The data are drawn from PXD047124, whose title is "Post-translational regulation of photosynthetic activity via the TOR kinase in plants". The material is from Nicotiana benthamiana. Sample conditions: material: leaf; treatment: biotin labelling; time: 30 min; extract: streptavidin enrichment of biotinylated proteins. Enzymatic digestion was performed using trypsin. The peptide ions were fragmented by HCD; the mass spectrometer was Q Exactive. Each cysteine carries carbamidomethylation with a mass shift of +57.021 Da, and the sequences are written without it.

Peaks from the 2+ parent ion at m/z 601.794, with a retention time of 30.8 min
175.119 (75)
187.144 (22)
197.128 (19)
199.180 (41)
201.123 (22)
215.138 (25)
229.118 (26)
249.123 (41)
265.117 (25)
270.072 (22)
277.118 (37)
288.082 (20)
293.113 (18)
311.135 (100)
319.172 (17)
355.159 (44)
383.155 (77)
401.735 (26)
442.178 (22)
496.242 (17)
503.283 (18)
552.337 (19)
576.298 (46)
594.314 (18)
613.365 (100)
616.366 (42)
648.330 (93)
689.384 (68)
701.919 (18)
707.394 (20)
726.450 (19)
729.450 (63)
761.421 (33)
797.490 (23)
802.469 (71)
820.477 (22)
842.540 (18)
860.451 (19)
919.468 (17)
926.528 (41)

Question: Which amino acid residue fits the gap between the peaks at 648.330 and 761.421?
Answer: gap=113.091; residue=leucine or isoleucine (L/I); residue mass=113.084

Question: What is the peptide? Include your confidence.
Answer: (pyro)-QAQMITEVSGR, probability 99%

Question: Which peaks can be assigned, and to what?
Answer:
  175.119 y1+
  311.135 b3+
  319.172 y3+
  442.178 b4+
  648.330 y6+
  761.421 y7+

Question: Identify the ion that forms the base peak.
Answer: That's b3+ at m/z 311.135, in other words the first 3 residues (QAQ), charge 1+.

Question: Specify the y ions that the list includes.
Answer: y1, y3, y6 and y7.

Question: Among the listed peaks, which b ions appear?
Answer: b3 and b4.

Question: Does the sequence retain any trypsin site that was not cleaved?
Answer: Missed cleavages: none.